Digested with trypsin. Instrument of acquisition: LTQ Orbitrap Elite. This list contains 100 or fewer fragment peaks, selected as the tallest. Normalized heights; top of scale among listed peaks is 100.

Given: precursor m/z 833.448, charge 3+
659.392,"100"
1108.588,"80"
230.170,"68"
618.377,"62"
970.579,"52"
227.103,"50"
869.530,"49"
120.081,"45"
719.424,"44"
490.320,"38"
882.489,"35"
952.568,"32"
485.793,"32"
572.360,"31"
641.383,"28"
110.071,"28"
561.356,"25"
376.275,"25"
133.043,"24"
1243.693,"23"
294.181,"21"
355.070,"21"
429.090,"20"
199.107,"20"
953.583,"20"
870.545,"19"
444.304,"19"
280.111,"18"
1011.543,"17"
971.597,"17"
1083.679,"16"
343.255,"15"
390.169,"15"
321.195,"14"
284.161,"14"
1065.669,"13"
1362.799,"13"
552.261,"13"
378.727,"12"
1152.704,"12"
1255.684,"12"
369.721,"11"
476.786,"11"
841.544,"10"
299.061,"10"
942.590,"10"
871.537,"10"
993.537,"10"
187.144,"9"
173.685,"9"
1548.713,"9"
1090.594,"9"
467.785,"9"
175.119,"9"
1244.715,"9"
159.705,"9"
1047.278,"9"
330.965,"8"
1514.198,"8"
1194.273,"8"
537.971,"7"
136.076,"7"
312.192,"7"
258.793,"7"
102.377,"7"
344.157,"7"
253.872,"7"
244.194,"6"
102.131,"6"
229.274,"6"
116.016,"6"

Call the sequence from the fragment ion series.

The neutral mass is 2497.322 Da for the 3+ precursor at m/z 833.448.

Reading from the C-terminal end, the y series starts at water plus a proton (19.018):
y1 376.275: +357.257 = K(+229.16)
y2 490.320: +114.045 = N
y3 561.356: +71.036 = A
y4 618.377: +57.021 = G
y5 719.424: +101.047 = T
y6 882.489: +163.065 = Y
y7 1011.543: +129.054 = E
y8 1108.588: +97.045 = P
MH+ - last y ion: 1389.74 = a gap (residues unknown)

b series from the N-terminal end, starting value H+ (1.007):
b1 343.255: +342.248 = L/I with the terminal +229.16
b2 444.304: +101.049 = T
b3 572.360: +128.056 = Q
b4 659.392: +87.032 = S
b6 869.530: +210.138 = a gap that may be L/I + P (this step gives no order)
b7 970.579: +101.049 = T
b9 1243.693: +273.114 = a gap that may be C(+57.02) + L/I, or S + W (this step gives no order)

Across the two ladders, b 1243.693 to the complement of y 1108.588: 147.06 = F

Partial sequence: (tmt)-LTQS[gap 210.138]T[gap 273.114]FPEYTGANK(tmt). L is written for L/I.

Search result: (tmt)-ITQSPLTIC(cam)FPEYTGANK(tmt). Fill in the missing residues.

210.138 = PL (calculated 210.137)
273.114 = IC(cam) (calculated 273.115)
Whole peptide: calculated 2497.329 Da, measured 2497.322.

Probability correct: 99%
Peak assignments:
659.392	b4+
1108.588	y8+
230.170	tag ion
618.377	y4+
970.579	b7+
227.103	int PE
869.530	b6+
120.081	imm(F)
719.424	y5+
490.320	y2+
882.489	y6+
952.568	b7-H2O+
572.360	b3+
641.383	b4-H2O+
561.356	y3+
376.275	y1+
133.043	imm(C(cam))
1243.693	b9+
294.181	int PLT-H2O
199.107	int PE-CO
444.304	b2+
1011.543	y7+
343.255	b1+
390.169	int PEY
136.076	imm(Y)
312.192	int PLT
344.157	int TGAN